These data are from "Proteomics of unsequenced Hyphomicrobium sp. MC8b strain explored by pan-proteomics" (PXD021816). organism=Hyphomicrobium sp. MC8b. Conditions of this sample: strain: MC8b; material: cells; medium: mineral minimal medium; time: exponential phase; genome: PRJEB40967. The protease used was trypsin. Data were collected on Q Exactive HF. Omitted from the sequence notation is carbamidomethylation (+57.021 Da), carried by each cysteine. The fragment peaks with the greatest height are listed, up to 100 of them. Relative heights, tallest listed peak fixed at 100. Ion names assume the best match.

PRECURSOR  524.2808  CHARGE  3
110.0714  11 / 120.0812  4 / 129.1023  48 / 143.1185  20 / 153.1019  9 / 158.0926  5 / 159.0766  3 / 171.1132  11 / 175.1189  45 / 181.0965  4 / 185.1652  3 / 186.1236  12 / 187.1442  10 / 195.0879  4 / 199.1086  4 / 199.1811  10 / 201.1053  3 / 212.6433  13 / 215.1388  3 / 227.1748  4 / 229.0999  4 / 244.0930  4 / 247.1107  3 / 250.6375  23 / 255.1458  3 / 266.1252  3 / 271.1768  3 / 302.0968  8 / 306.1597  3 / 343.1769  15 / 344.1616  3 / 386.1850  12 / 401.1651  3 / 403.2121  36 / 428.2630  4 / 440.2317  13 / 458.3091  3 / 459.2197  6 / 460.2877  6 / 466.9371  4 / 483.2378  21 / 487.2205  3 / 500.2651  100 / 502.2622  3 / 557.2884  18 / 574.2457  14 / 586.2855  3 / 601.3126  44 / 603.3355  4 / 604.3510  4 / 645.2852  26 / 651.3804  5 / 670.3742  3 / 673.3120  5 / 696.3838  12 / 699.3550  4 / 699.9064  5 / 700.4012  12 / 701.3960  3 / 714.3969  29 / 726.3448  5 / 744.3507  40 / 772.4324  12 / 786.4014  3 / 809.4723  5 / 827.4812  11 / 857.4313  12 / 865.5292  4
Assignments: {"y1": 175.1189, "y2": 306.1597, "y3": 403.2121, "y4": 500.2651, "y4²⁺": 250.6375, "y5": 601.3126, "y6": 714.3969, "y7": 827.4812, "b2": 159.0766, "b5": 459.2197, "b6": 574.2457, "b7": 645.2852, "b8": 744.3507, "b9": 857.4313, "y1-NH3": 158.0926, "y3-NH3": 386.1850, "y4-NH3": 483.2378, "y6-H2O": 696.3838, "y7-H2O": 809.4723, "b8-H2O": 726.3448, "internal AV-CO": 143.1185, "internal AV": 171.1132, "internal TP-H2O": 181.0965, "internal GK": 186.1236, "internal LT-CO": 187.1442, "internal TP": 199.1086, "internal LL-CO": 199.1811, "internal PM-CO": 201.1053, "internal LT": 215.1388, "internal LL": 227.1748, "internal PM": 229.0999, "internal DDA": 302.0968, "internal DDAV": 401.1651}
Best candidate: ASGKDDAVLLTPPMR
Conf.: 0.99
Elemental formula: C67H115N19O22S
Mass error: +1.3 ppm
Share of listed intensity explained: 69%
Protein match: Large ribosomal subunit assembly factor BipA (bipA, A0A1I7NT25)